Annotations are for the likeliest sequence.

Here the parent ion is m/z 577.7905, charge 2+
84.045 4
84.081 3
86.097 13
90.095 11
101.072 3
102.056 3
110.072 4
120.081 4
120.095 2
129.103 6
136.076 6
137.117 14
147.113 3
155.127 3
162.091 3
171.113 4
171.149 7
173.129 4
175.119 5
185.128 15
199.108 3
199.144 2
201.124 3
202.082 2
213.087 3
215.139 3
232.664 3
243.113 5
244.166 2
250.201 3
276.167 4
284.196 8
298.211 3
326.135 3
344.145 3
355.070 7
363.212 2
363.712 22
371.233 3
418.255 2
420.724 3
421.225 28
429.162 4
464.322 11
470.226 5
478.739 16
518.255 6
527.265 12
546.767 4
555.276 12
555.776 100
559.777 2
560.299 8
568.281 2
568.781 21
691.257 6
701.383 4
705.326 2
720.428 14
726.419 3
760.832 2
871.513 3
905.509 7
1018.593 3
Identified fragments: y1 +R(+10) (185.128) | y2 +L (298.211) | y3 +R(+10) (464.322) | y5 +FD (726.419) | y5²⁺ (363.712) | y6²⁺ +D (421.225) | y7²⁺ +D (478.739) | y8²⁺ +P (527.265) | b2 +TP (199.108) | b4 +DD (429.162) | b6 +FD (691.257) | y7-NH3²⁺ (470.226) | y8-H2O²⁺ (518.255) | a2 (171.113) | parent-H2O²⁺ (568.781) | L/I immonium (86.097) | F immonium (120.081)
Call: TPDDFDR(+10)LR(+10)
P(correct): 99%
Mods: a heavy SILAC label on R7 and a heavy SILAC label on R9
Precursor error: +2.9 ppm
Share of listed intensity explained: 36%
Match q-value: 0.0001
Measured neutral mass: 1153.566 Da
Residues the ladder does not order: F5-D6

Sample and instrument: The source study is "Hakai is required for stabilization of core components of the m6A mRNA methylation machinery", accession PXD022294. The sample was prepared from Drosophila melanogaster. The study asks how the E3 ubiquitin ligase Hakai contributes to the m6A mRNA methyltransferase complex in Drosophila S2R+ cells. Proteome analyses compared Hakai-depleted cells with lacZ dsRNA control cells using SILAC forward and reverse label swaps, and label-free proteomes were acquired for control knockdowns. The sample: strain: S2R+; material: cells; silac mix: Hakai knockdown (heavy) vs lacZ control knockdown (light), forward. The protease here was trypsin. Instrument: Q Exactive Plus, HCD.